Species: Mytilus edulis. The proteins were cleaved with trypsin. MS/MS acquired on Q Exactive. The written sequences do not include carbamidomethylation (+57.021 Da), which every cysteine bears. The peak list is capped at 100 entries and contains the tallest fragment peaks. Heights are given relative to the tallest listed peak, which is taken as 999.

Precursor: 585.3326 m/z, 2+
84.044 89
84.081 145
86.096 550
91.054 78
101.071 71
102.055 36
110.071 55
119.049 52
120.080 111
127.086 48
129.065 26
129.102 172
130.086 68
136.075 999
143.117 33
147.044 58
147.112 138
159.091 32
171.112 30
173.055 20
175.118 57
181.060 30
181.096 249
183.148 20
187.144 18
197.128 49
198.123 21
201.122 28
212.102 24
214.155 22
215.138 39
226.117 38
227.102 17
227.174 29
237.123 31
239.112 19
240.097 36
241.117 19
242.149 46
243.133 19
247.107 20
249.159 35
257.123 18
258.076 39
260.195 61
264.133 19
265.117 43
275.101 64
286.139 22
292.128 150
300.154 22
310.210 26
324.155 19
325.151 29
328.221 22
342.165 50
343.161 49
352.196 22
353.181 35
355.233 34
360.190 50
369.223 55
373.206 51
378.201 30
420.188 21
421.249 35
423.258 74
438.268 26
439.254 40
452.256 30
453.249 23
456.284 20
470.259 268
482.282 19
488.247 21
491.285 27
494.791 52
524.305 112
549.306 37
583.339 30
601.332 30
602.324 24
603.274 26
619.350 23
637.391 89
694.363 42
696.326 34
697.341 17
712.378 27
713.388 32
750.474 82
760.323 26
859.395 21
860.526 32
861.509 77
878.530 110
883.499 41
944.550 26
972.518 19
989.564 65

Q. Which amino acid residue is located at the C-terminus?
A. K = lysine.

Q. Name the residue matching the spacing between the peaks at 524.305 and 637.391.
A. The difference is 113.086, which corresponds to leucine or isoleucine (L/I), residue mass 113.084.

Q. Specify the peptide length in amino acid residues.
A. It has 9 residues.

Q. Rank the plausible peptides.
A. YQQLLTYIK, near certain

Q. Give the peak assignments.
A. y1 = 147.112 | y2 = 260.195 | y3 = 423.258 | y4 = 524.305 | y5 = 637.391 | y6 = 750.474 | y7 = 878.530 | b2 = 292.128 | b3 = 420.188 | y1-H2O = 129.102 | y1-NH3 = 130.086 | y7-H2O = 860.526 | y7-NH3 = 861.509 | y8-NH3 = 989.564 | y8-H2O^2+ = 494.791 | b2-NH3 = 275.101 | a2 = 264.133 | LT-CO internal = 187.144 | LT-H2O internal = 197.128 | QL-CO internal = 214.155 | LT internal = 215.138 | LL internal = 227.174 | TY-CO internal = 237.123 | QL internal = 242.149 | TY-H2O internal = 247.107 | QQ internal = 257.123 | TY internal = 265.117 | LLT-H2O internal = 310.210 | LLT internal = 328.221 | QLL internal = 355.233 | LTY-H2O internal = 360.190 | LTY internal = 378.201 | LLTY internal = 491.285 | Imm-Q-NH3 = 84.044 | Imm-K-NH3 = 84.081 | Imm-L/I = 86.096 | Imm-Q = 101.071 | Imm-Y = 136.075

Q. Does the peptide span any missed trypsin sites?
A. It has none.